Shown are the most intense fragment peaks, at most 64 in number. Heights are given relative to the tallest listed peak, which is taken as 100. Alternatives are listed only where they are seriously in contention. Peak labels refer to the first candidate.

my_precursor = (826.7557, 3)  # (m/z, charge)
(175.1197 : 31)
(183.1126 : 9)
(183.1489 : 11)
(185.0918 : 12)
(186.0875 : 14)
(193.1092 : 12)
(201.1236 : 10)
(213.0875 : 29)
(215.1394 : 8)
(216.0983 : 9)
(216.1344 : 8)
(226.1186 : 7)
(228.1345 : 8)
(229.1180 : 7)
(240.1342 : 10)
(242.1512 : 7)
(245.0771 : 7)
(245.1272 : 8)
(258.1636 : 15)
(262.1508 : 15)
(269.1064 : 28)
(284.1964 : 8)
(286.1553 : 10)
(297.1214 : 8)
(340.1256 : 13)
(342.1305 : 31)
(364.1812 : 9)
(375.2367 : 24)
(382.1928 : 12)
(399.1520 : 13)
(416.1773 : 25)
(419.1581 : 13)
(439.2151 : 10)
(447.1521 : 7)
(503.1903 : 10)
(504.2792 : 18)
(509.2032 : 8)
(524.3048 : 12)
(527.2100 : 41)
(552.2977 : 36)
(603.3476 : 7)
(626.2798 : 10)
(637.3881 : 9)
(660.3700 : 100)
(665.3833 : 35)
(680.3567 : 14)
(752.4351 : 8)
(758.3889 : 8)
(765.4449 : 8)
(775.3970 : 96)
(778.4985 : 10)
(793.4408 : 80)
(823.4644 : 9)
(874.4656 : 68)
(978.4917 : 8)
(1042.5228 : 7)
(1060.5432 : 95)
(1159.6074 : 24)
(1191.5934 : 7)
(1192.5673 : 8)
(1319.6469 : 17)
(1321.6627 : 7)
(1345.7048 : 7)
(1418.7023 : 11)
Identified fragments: 660.3700: y(6); 775.3970: y(7); 1060.5432: y(9); 793.4408: b(7); 874.4656: y(8); 527.2100: internal PDEGQ; 552.2977: b(5); 665.3833: b(6); 175.1197: y(1); 342.1305: internal PDE; 213.0875: internal PD; 269.1064: b(2); 1159.6074: y(10); 375.2367: y(3); 504.2792: y(4); 1319.6469: b(12); 262.1508: y(2); 186.0875: internal GQ; 399.1520: internal PDEG; 382.1928: b(3); 185.0918: internal PD-CO; 524.3048: a(5); 1418.7023: b(13); 201.1236: internal IS; 439.2151: b(4); 626.2798: internal PDEGQV; 286.1553: internal VW; 637.3881: a(6); 364.1812: b(3)-H2O; 183.1126: internal IS-H2O; 284.1964: internal IGL; 765.4449: a(7); 228.1345: internal QV; 245.1272: y(2)-NH3; 603.3476: y(5); 1191.5934: b(11); 242.1512: internal LQ; 229.1180: internal VE; 226.1186: internal QP; 245.0771: internal DE
Best candidate: HMIGLLQPDEGQVWVDGVEISR
Match confidence: 99%
Other possibilities: nothing close
Molecular formula: C109H172N30O34S | Theoretical neutral mass: 2477.2373 Da | Error: +3.2 ppm | Intensity explained: 80% | Bond coverage: 17 of 21

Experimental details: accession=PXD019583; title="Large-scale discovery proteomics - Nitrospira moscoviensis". Biological source: Nitrospira moscoviensis. Experimental condition: strain: M-1; genome: NZ_CP011801.1; material: cells; medium: NOB mineral salts medium with nitrite; setting: membrane bioreactor, steady state; extract: membrane protein fraction (DDM solubilised). Enzyme used for proteolysis: trypsin. Acquired on Q Exactive.